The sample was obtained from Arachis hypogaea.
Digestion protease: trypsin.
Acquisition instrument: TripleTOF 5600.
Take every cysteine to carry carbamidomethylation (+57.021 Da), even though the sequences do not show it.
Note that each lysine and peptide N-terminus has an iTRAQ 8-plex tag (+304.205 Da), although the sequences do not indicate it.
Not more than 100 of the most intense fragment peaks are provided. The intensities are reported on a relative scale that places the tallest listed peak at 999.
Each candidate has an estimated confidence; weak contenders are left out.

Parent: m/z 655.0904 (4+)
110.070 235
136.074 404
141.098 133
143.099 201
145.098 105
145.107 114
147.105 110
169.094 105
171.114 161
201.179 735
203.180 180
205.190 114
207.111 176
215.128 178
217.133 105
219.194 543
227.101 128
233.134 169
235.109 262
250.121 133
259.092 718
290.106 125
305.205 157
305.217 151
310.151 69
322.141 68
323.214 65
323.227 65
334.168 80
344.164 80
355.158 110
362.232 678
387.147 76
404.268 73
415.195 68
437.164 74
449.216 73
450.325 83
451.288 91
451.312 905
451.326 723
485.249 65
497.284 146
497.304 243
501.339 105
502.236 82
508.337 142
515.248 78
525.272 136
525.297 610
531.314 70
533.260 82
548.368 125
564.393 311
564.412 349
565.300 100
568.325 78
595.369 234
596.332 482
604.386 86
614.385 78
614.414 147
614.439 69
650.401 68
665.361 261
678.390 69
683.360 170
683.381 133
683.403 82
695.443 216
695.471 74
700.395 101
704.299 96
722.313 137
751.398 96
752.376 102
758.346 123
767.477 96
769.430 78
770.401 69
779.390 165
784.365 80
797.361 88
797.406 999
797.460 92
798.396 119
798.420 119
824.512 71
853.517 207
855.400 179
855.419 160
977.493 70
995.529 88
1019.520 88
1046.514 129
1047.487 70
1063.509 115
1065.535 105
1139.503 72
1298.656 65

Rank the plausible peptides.
GYASNPTSFSSDFVSAMIK
Probability correct: 99%

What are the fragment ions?
797.406 -> b5; 451.312 -> y1; 362.232 -> b1; 525.297 -> b2; 596.332 -> b3; 136.074 -> Y immonium; 564.393 -> y2; 665.361 -> b4-H2O; 497.304 -> a2; 695.443 -> y3; 853.517 -> y5; 683.360 -> b4; 779.390 -> b5-H2O; 1065.535 -> b8-NH3; 995.529 -> b7; 437.164 -> int FSSD; 977.493 -> b7-H2O; 322.141 -> int YAS; 1298.656 -> b10-H2O

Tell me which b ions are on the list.
b1, b2, b3, b4, b5 and b7.